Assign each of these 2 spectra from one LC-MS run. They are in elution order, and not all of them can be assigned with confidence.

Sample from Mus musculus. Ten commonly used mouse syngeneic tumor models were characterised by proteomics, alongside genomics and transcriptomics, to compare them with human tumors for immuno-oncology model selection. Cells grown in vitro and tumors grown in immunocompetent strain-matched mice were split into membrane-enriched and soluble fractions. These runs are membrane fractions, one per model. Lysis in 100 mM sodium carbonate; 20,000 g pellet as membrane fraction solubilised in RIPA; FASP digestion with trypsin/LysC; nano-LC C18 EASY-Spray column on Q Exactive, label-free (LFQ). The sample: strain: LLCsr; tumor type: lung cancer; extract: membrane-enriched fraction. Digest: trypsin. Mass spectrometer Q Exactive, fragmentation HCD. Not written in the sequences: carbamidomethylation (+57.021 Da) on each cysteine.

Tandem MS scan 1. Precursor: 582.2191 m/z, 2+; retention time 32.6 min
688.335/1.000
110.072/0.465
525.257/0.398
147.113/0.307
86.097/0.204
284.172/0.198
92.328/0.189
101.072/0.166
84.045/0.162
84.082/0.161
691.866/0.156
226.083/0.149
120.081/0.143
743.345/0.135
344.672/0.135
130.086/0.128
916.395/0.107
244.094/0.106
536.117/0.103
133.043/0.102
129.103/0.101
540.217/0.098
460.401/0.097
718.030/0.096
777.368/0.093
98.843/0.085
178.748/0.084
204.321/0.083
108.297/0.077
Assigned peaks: none
Top candidate: unassigned

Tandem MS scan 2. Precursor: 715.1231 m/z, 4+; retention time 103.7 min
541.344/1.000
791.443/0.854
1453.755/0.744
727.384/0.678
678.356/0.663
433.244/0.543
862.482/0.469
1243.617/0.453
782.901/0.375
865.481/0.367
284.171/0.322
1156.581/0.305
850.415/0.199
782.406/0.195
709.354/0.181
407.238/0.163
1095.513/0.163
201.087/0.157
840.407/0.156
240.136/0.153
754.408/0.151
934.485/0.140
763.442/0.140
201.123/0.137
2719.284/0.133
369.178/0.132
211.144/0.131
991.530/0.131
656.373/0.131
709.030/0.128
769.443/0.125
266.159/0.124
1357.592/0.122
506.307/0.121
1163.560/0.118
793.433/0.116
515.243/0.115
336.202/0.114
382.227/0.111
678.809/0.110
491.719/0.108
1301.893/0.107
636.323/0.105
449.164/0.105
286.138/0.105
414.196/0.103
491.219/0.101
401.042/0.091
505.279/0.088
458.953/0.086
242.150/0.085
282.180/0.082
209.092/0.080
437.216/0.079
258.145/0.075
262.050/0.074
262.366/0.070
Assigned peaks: none
Top candidate: unassigned